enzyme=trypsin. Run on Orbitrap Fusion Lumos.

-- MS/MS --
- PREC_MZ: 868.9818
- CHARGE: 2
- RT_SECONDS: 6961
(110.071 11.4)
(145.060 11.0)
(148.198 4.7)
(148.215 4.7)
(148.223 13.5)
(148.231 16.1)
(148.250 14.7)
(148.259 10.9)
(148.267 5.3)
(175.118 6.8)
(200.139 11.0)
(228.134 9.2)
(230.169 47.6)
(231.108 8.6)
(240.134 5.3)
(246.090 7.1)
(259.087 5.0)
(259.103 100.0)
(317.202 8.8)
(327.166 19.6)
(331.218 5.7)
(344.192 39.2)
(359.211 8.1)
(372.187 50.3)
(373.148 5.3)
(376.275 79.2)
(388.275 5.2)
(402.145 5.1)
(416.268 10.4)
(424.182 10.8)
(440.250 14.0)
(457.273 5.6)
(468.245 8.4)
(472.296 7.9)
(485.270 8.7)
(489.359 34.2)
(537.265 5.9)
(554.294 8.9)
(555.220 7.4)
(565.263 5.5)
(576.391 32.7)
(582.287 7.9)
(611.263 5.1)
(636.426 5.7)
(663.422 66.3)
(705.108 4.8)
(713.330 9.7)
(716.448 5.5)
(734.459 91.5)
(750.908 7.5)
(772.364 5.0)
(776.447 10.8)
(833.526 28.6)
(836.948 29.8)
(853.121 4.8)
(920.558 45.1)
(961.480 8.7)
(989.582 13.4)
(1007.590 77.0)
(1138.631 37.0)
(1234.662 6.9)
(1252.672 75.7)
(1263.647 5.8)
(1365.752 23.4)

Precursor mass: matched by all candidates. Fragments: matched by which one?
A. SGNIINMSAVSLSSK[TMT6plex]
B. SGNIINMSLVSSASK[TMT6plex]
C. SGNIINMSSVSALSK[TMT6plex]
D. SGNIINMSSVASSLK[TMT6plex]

Select D (SGNIINMSSVASSLK[TMT6plex]). Matches (b and y ions) = 11 for A, 10 for B, 13 for C and 15 for D.

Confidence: strong
Fragment matches: b3+ = 259.103; y5+ = 734.459; y1+ = 376.275; y8+ = 1007.590; y10+ = 1252.672; y4+ = 663.422; b4+ = 372.187; tag ion = 230.169; y7+ = 920.558; a4+ = 344.192; y9+ = 1138.631; y2+ = 489.359; y3+ = 576.391; y6+ = 833.526; y11+ = 1365.752; y8-H2O+ = 989.582; NI-CO internal = 200.139; b2+ = 145.060; b7-NH3+ = 713.330; NI internal = 228.134; b5+ = 485.270; a3+ = 231.108; b5-NH3+ = 468.245; b6-NH3+ = 582.287; NM internal = 246.090; y10-H2O+ = 1234.662; a5+ = 457.273; y5-H2O+ = 716.448